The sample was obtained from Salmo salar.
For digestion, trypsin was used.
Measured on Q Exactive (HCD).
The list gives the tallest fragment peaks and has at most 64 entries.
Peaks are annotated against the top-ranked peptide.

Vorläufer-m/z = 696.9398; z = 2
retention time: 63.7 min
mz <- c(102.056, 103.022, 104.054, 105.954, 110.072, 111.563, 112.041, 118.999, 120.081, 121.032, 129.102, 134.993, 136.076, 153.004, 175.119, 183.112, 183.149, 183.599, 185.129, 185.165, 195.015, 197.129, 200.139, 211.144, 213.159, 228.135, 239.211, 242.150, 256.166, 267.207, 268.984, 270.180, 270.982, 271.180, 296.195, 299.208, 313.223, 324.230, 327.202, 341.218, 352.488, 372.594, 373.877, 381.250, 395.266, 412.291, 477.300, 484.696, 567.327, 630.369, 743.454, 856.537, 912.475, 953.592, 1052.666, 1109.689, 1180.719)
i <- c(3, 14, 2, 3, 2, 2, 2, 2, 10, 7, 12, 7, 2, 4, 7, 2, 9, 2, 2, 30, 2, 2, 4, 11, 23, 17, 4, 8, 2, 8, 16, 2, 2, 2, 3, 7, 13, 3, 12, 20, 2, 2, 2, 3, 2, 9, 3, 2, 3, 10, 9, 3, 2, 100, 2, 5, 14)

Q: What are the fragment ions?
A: 175.12 -> y1 | 183.15 -> int(PL-CO) | 185.13 -> int(LA) | 185.17 -> a2 | 197.13 -> int(VP) | 211.14 -> int(PL) | 213.16 -> b2 | 228.14 -> int(AGV) | 242.15 -> int(LAG) | 271.18 -> y2-NH3 | 313.22 -> a4 | 324.23 -> int(PLI) | 341.22 -> b4 | 381.25 -> int(PLIG) | 477.30 -> y8 2+ | 567.33 -> int(PLIGW) | 630.37 -> y5 | 743.45 -> y6 | 856.54 -> y7 | 953.59 -> y8 | 1052.67 -> y9 | 1109.69 -> y10 | 1180.72 -> y11

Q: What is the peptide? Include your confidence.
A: VLAGVPLIGWVLR
Est. probability: 0.99

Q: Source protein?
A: N-acylneuraminate cytidylyltransferase-like (LOC106597441, A0AC58VHU2), residues 52 to 64 (shared; other genes: 2).

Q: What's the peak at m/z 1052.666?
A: At m/z 1052.666 the ion is y9, which denotes the last 9 residues (VPLIGWVLR), charge 1+.